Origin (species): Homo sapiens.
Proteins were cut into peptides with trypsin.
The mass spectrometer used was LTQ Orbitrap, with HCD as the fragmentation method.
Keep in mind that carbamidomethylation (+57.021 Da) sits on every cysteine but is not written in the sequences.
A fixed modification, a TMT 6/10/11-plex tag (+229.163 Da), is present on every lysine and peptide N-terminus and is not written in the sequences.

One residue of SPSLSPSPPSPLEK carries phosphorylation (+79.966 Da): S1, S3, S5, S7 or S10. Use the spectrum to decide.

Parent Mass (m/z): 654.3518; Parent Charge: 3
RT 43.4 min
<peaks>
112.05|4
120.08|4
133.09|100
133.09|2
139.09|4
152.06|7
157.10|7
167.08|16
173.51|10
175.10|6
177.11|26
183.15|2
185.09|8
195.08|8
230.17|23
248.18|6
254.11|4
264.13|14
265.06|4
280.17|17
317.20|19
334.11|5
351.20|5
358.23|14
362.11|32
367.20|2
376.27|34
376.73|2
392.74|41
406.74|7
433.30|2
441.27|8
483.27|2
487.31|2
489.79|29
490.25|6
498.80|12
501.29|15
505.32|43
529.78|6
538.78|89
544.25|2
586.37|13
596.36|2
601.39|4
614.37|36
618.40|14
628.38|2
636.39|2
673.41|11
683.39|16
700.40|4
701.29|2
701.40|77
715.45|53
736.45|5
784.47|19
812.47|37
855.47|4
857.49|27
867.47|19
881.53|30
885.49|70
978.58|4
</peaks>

The modification is assigned to S10: SPSLSPSPPS[+79.9663]PLEK. S10 accounts for y6++ at 490.25, y7++ at 538.78 and b7 at 885.49, which S7 cannot do. y7++ at 538.78, b5 at 701.40 and b7 at 885.49 can be matched with the modification on S10, but not with it on S5. S10 fits y7++ at 538.78, b5 at 701.40 and b7 at 885.49; the alternative, S3, fails to.

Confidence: almost certain
Annotation: 157.10 is int(PS-CO), 167.08 is int(PS-H2O), 185.09 is int(PS), 230.17 is tag ion, 265.06 is int(PS[+79.9663]), 317.20 is b1, 358.23 is y4++, 362.11 is int(PPS[+79.9663]), 376.27 is y1, 392.74 is y5-H3PO4++, 441.27 is y6-H3PO4++, 483.27 is b3-H2O, 487.31 is y2-H2O, 489.79 is y7-H3PO4++, 490.25 is y6++, 501.29 is b3, 505.32 is y2, 529.78 is y7-H2O++, 538.78 is y7++, 586.37 is a4, 596.36 is b4-H2O, 614.37 is b4, 618.40 is y3, 673.41 is a5, 683.39 is b5-H2O, 701.29 is int(PPS[+79.9663]PLE), 701.40 is b5, 715.45 is y4, 784.47 is y5-H3PO4, 857.49 is a7, 867.47 is b7-H2O, 881.53 is y6-H3PO4, 885.49 is b7, 978.58 is y7-H3PO4